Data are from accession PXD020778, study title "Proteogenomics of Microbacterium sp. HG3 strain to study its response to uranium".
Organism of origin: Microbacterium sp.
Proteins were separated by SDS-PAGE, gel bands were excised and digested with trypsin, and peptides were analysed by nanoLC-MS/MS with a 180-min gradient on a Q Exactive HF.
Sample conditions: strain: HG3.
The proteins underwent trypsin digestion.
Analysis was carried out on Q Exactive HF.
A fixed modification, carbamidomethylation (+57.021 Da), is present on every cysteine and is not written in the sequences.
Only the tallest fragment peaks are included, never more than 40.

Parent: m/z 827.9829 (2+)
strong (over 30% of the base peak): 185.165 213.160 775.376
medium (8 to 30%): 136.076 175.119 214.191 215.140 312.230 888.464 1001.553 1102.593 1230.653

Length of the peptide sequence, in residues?
Peptide length = 14 residues.

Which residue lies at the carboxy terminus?
Arginine (R).

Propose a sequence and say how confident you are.
- VLVLQTLLWADEVR	near certain

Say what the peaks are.
- y1, 175.12
- a2, 185.17
- b2, 213.16
- internal-TL, 215.14
- b3, 312.23
- y6, 775.38
- y7, 888.46
- y8, 1001.55
- y9, 1102.59
- y10, 1230.65

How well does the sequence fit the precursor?
Calc. m/z 827.9800, error +3.5 ppm.

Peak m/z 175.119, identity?
That peak, m/z 175.119, is y1: the last residue (R), charge 1+.